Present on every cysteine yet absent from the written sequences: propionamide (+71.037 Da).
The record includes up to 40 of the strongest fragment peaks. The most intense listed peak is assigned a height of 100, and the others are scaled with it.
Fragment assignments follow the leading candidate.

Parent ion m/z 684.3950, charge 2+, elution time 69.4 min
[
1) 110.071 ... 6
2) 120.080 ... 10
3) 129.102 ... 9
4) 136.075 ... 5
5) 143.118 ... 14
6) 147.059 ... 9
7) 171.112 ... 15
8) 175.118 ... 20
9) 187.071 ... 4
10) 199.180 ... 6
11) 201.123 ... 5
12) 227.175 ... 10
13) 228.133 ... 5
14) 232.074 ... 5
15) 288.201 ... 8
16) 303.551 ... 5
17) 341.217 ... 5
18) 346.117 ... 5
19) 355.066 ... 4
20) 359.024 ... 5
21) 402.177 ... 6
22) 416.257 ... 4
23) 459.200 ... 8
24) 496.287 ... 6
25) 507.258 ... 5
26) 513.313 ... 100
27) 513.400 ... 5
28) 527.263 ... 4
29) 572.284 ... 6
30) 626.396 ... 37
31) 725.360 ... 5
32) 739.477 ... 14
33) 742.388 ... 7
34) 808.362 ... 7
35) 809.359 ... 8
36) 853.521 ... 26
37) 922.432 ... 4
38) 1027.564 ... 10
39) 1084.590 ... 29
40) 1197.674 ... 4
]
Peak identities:
175.118	y1
416.257	y3
513.313	y4
626.396	y5
739.477	y6
853.521	y7
1027.564	y8
1084.590	y9
1197.674	y10
171.112	b2
341.217	b4
742.388	b7
496.287	y4-NH3
725.360	b7-NH3
143.118	a2
199.180	internal-LL-CO
227.175	internal-LL
228.133	internal-NI
232.074	internal-GC
346.117	internal-GCN
402.177	internal-CNI
459.200	internal-LGCN
Best match: GLLGCNIIPLQR
Assignment confidence: 99%
PTMs: only the fixed ones | Monoisotopic mass: 1366.7755 Da | Mass error: -0.0 ppm | Intensity explained: 76% | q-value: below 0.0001 | Protein: 26S proteasome non-ATPase regulatory subunit 9 (PSMD9, Q3SZ19) | Protein's organism: Bos taurus | Precursor neutral mass: 1366.775 Da | Order taken from the database: G1-L2, L10-Q11

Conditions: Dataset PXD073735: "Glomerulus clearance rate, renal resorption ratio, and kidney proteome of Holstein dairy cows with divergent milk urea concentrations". The sample derives from Bos taurus. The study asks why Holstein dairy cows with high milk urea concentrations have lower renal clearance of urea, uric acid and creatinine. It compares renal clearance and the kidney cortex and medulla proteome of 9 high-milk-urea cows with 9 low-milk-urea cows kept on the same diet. Sample conditions: strain: German Holstein; material: kidney cortex and medulla; medium: total mixed ration, 15% crude protein. Proteins were proteolysed with trypsin. Instrument for these spectra: Q Exactive HF.